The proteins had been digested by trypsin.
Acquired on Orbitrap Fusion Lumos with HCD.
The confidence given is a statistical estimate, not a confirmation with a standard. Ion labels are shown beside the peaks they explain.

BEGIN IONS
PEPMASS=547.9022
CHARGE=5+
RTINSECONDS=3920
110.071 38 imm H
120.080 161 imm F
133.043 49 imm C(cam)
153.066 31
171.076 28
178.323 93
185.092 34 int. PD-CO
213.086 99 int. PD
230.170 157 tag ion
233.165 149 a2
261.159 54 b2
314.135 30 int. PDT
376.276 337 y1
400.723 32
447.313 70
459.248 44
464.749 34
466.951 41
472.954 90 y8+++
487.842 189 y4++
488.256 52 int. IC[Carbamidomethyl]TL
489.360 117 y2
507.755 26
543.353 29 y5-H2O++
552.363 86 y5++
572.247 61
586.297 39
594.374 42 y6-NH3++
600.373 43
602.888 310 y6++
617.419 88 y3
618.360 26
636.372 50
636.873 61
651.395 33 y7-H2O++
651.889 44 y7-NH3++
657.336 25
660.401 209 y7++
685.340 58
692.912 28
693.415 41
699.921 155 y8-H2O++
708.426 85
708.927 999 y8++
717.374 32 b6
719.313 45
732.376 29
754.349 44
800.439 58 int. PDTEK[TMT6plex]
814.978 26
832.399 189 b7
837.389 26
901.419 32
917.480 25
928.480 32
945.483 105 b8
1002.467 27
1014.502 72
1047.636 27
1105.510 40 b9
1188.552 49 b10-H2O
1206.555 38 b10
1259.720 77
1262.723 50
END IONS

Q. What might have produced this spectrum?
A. LFTFHADIC[Carbamidomethyl]TLPDTEK[TMT6plex]QIK[TMT6plex]
Reliability: 0.99

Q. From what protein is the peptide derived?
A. Albumin (ALB, P02769, Bos taurus), residues 529 to 547.